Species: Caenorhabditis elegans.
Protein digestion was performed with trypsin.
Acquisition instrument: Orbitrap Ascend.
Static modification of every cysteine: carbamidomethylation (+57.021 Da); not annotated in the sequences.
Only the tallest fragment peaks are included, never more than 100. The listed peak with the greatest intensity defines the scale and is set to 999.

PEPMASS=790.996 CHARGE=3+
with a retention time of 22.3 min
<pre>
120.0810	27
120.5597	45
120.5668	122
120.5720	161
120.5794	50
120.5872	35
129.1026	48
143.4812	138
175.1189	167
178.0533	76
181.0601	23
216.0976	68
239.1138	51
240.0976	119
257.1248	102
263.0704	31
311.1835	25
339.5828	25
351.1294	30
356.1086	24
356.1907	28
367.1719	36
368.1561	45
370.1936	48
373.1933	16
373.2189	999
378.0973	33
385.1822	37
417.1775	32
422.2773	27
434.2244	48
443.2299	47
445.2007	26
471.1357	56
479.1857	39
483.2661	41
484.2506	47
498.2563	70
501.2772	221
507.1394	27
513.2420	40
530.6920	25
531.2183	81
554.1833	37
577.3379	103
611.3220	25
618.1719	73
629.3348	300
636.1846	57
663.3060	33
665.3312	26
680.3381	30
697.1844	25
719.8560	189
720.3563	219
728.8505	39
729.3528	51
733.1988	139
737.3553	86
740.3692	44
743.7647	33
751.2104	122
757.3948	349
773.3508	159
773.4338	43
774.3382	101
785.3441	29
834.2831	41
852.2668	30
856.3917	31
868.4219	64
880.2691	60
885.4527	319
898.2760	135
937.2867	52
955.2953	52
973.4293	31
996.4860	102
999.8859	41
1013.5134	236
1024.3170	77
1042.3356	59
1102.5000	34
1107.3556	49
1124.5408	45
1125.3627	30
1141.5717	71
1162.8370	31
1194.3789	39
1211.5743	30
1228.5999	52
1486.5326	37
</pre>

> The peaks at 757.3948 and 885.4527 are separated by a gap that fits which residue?
Gap 128.0579: glutamine (Q), residue mass 128.0586.

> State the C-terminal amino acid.
It is arginine (R).

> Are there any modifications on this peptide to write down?
Yes. Modification(s): oxidation on M5.

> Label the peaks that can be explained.
imm. F at 120.08; y1 at 175.12; internal SQ at 216.10; internal QQ at 257.12; internal DM[Oxidation] at 263.07; b3-H2O at 356.11; y3-NH3 at 356.19; y6-H2O^2+ at 370.19; y3 at 373.22; internal DM[Oxidation]D at 378.10; internal QQQ at 385.18; y7-H2O^2+ at 434.22; y7^2+ at 443.23; internal TSQQ at 445.20; b4-H2O at 471.14; y4-H2O at 483.27; y4-NH3 at 484.25; y8-H2O^2+ at 498.26; y4 at 501.28; internal DEDM[Oxidation] at 507.14; internal QQQQ at 513.24; y5-H2O at 611.32; b5-H2O at 618.17; y5 at 629.33; b5 at 636.18; y11^2+ at 665.33; b6-H2O at 733.20; y13^2+ at 737.36; y6-NH3 at 740.37; b6 at 751.21; y6 at 757.39; b7-CH4SO at 834.28; y7-NH3 at 868.42; b7-H2O at 880.27; y7 at 885.45; b7 at 898.28; b8-H2O at 937.29; b8 at 955.30; y8-NH3 at 996.49; y8 at 1013.51; b9-H2O at 1024.32; b9 at 1042.34; y9-NH3 at 1124.54; b10-H2O at 1125.36; y9 at 1141.57; y10-NH3 at 1211.57; y10 at 1228.60; b13 at 1486.53

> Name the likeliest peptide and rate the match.
EDEDM[Oxidation]DFGSTSQQQQQQPTR
Chance of being right: 99%
Runners-up: none close

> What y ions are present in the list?
y1, y3, y4, y5, y6, y7, y8, y9, y10, y11 and y13.

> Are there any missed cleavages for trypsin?
No.